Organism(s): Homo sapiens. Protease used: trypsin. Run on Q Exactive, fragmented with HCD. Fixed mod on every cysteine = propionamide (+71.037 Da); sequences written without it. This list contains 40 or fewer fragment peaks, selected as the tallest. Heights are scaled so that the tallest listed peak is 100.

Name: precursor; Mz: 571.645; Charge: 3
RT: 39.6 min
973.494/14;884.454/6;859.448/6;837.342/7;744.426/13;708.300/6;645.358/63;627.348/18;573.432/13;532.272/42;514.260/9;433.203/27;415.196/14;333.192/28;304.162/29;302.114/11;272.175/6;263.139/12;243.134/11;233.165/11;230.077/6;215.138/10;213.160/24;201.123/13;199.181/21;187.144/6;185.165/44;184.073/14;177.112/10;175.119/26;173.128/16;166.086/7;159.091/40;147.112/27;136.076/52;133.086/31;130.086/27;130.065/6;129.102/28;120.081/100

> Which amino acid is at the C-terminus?
R, arginine.

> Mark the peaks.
{"y1 +R": 175.119, "y2 +E": 304.162, "y3 +E": 433.203, "y4 +V": 532.272, "y5 +L": 645.358, "y6 +V": 744.426, "y7 +D": 859.448, "y8 +N": 973.494, "b2 +VL": 213.160, "b5 +LDW": 627.348, "y3-H2O": 415.196, "y4-H2O": 514.260, "a2": 185.165, "internal ND": 230.077, "internal DW": 302.114, "imm(W)": 159.091}

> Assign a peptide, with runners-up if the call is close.
VLLDWINDVLVEER, very high, 99%

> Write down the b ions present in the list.
b2 and b5.

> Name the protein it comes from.
Beta-parvin (PARVB, Q9HBI1), residues 92 to 105.

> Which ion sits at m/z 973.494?
Assignment for m/z 973.494: y8, i.e. the last 8 residues (NDVLVEER), charge 1+.